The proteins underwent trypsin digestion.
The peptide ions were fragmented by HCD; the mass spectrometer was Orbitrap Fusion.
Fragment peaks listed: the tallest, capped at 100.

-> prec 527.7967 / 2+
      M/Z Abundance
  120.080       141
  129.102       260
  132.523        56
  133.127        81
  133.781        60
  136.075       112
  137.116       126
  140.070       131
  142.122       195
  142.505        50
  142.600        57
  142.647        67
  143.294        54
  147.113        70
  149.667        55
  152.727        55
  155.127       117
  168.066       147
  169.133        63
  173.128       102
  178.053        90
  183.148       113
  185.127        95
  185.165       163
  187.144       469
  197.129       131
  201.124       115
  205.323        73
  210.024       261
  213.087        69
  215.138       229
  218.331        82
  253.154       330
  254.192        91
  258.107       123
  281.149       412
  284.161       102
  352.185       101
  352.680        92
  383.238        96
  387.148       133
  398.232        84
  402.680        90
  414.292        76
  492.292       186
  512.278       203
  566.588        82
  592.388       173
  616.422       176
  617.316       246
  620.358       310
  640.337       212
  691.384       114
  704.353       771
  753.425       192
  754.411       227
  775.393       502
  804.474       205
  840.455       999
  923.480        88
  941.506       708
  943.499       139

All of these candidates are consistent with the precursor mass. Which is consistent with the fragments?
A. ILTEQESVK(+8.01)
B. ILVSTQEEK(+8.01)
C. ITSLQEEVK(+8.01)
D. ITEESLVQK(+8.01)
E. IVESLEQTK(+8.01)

Answer: C
Ion matches (b and y): 3 for A, 2 for B, 9 for C, 4 for D and 2 for E.

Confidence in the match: 0.99
Matched peaks:
y1-H2O 137.12
y1 155.13
a2 187.14
b2-H2O 197.13
b2 215.14
y2 254.19
b3-H2O 284.16
y3 383.24
int. QEE 387.15
y4 512.28
y5 640.34
y6 753.43
y7 840.46
y8-H2O 923.48
y8 941.51